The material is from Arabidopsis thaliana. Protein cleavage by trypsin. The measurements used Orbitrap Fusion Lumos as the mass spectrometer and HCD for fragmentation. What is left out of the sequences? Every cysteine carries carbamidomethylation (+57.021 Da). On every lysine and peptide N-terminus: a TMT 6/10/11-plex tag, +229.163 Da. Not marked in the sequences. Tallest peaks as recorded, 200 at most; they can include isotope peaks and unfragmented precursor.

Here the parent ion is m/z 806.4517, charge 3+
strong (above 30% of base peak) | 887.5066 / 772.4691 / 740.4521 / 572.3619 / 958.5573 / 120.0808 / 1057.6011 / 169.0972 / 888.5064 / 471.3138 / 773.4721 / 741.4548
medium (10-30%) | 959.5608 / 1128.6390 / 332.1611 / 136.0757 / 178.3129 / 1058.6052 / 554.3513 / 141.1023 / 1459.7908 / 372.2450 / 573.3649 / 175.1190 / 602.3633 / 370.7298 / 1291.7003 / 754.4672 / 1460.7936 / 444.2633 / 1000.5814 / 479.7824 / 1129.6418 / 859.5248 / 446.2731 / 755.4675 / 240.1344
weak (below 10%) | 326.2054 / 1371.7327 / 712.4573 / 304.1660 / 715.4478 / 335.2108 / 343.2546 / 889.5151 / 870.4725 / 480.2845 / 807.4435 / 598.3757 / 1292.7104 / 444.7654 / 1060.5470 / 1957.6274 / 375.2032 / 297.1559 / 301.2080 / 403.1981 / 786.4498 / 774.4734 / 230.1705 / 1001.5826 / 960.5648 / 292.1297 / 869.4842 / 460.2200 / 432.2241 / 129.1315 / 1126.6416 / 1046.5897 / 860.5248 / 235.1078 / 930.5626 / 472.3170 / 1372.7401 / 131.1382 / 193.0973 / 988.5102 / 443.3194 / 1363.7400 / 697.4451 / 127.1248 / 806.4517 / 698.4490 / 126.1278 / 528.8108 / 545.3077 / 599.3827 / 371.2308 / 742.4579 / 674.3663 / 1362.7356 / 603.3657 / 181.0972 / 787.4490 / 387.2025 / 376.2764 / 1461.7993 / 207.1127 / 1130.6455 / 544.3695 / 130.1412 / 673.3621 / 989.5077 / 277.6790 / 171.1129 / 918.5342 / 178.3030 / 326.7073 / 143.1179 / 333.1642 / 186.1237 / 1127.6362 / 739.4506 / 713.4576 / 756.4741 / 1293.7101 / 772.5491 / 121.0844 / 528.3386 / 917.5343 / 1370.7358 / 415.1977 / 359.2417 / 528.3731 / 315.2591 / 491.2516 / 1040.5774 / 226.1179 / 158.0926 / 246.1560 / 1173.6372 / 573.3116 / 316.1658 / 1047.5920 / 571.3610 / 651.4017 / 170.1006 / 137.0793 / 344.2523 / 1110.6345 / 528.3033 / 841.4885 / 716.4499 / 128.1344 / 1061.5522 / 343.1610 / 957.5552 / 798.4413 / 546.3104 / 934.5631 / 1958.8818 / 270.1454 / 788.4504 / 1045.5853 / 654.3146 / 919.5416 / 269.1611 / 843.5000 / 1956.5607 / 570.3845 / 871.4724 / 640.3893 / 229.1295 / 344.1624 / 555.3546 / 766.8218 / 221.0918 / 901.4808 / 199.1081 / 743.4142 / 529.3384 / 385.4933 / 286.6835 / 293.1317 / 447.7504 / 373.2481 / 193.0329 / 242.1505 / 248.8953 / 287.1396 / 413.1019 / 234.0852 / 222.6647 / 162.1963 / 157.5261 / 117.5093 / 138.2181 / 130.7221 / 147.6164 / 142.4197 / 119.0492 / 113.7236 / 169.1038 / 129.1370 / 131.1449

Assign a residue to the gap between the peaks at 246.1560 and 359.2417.
It works out to 113.0857, which fits leucine or isoleucine (L/I) (residue mass 113.0841).

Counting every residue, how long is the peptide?
The peptide has 23 residues.

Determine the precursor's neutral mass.
First m/z − 1.00728, then × 3: 2416.333 Da.

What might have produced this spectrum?
AAVTPAFAPAYAGIN(+0.98)GLGVSLAR (99%)

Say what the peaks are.
m/z 120.0808: Imm-F
m/z 121.0844: Imm-F isotope
m/z 126.1278: tag reporter
m/z 127.1248: tag reporter
m/z 128.1344: tag reporter
m/z 129.1315: tag reporter
m/z 129.1370: tag reporter
m/z 130.1412: tag reporter
m/z 131.1382: tag reporter
m/z 131.1449: tag reporter
m/z 136.0757: Imm-Y
m/z 137.0793: Imm-Y isotope
m/z 141.1023: internal PA-CO
m/z 143.1179: internal AV-CO
m/z 158.0926: y1-NH3
m/z 169.0972: internal PA
m/z 170.1006: internal PA isotope
m/z 171.1129: internal AV
m/z 175.1190: y1
m/z 181.0972: internal TP-H2O
m/z 199.1081: internal TP
m/z 207.1127: internal AY-CO
m/z 229.1295: y2-NH3
m/z 230.1705: intact tag
m/z 235.1078: internal AY
m/z 240.1344: internal APA
m/z 242.1505: internal AGI
m/z 246.1560: y2
m/z 270.1454: internal TPA
m/z 292.1297: internal YAG
m/z 293.1317: internal YAG isotope
m/z 301.2080: b1
m/z 316.1658: internal PAF
m/z 332.1611: internal PAY
m/z 333.1642: internal PAY isotope
m/z 343.1610: internal GIN(+0.98)G
m/z 344.2523: a2
m/z 359.2417: y3
m/z 371.2308: internal VSLA
m/z 372.2450: b2
m/z 373.2481: b2 isotope
m/z 387.2025: internal PAFA
m/z 403.1981: internal APAY
m/z 443.3194: a3
m/z 446.2731: y4
m/z 460.2200: internal PAYAG
m/z 471.3138: b3
m/z 472.3170: b3 isotope
m/z 544.3695: a4
m/z 554.3513: b4-H2O
m/z 555.3546: b4-H2O isotope
m/z 572.3619: b4
m/z 573.3649: b4 isotope
m/z 602.3633: y6
m/z 603.3657: y6 isotope
m/z 651.4017: b5-H2O
m/z 673.3621: y14-NH3++
m/z 712.4573: a6
m/z 713.4576: a6 isotope
m/z 715.4478: y7
m/z 716.4499: y7 isotope
m/z 740.4521: b6
m/z 741.4548: b6 isotope
m/z 742.4579: b6 2nd isotope
m/z 772.4691: y8
m/z 773.4721: y8 isotope
m/z 774.4734: y8 2nd isotope
m/z 806.4517: prec+++
m/z 869.4842: y9-H2O
m/z 870.4725: y9-NH3
m/z 871.4724: y9-NH3 isotope
m/z 930.5626: a8
m/z 958.5573: b8
m/z 959.5608: b8 isotope
m/z 960.5648: b8 2nd isotope
m/z 1000.5814: y10
m/z 1001.5826: y10 isotope
m/z 1040.5774: y11-NH3
m/z 1057.6011: y11
m/z 1058.6052: y11 isotope
m/z 1110.6345: y12-H2O
m/z 1126.6416: b10
m/z 1127.6362: b10 isotope
m/z 1128.6390: y12
m/z 1129.6418: y12 isotope
m/z 1130.6455: y12 2nd isotope
m/z 1291.7003: y13
m/z 1292.7104: y13 isotope
m/z 1293.7101: y13 2nd isotope
m/z 1362.7356: y14
m/z 1363.7400: y14 isotope
m/z 1459.7908: y15
m/z 1460.7936: y15 isotope
m/z 1461.7993: y15 2nd isotope